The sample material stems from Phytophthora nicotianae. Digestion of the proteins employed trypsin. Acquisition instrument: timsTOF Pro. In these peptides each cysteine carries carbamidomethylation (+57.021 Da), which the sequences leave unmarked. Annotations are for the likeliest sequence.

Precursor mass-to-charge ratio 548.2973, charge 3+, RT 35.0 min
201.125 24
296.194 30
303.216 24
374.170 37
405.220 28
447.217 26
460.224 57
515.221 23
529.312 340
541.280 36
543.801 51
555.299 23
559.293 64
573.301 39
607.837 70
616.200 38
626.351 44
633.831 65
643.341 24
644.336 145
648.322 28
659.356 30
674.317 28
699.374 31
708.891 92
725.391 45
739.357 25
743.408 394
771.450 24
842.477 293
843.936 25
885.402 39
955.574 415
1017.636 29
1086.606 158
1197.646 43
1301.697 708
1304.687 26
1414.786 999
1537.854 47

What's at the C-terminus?
R = arginine.

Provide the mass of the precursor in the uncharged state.
1641.870 Da, found by subtracting 1.00728 from the m/z and multiplying the difference by 3.

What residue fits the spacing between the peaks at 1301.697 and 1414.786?
Here the gap is 113.089, a match for leucine or isoleucine (L/I) with its residue mass of 113.084.

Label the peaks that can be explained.
201.125,a2
303.216,y2
460.224,int(ISQM)
529.312,y4
543.801,y9++
607.837,y10++
644.336,y5
699.374,y12-NH3++
725.391,y6-H2O
743.408,y6
842.477,y7
955.574,y8
1086.606,y9
1197.646,y10-NH3
1301.697,y11
1414.786,y12

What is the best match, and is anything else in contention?
DLISQMLVVDPEKR (prob. 0.99)

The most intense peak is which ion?
The signal at m/z 1414.786 is annotated y12: the last 12 residues (ISQMLVVDPEKR), charge 1+.